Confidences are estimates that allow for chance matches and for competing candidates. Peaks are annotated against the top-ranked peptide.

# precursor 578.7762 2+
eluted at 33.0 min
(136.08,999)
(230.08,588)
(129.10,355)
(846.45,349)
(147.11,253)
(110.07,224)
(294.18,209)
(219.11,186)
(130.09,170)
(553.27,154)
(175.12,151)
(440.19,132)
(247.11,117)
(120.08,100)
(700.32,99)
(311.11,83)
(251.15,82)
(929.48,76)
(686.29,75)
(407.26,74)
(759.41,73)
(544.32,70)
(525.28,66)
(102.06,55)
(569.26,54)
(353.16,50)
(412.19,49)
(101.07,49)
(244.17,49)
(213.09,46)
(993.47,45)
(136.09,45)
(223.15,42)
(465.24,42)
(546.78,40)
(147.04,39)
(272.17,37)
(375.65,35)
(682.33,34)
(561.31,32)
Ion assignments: 147.11 y1; 294.18 y2; 407.26 y3; 544.32 y4; 759.41 y6; 846.45 y7; 993.47 y8; 311.11 b2; 375.65 b6^2; 129.10 y1-H2O; 130.09 y1-NH3; 929.48 y8-CH4SO; 247.11 b2-CH4SO; 686.29 b6-CH4SO; 546.78 parent-CH4SO^2; 223.15 internal HL-CO; 251.15 internal HL; 353.16 internal SQH; 440.19 internal SSQH; 101.07 Q immonium; 110.07 H immonium; 120.08 F immonium; 136.08 Y immonium
ID: YM(+15.99)SSQHLFK, 99%
Formula: C52H77N13O15S | Calculated mass: 1155.5383 Da

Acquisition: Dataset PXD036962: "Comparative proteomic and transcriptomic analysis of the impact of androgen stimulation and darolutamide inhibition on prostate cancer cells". Sample source (organism): Homo sapiens. Sample conditions: strain: VCaP; material: prostate cancer cell line. Protein digestion was performed with trypsin. Instrument and fragmentation method: Q Exactive Plus, HCD.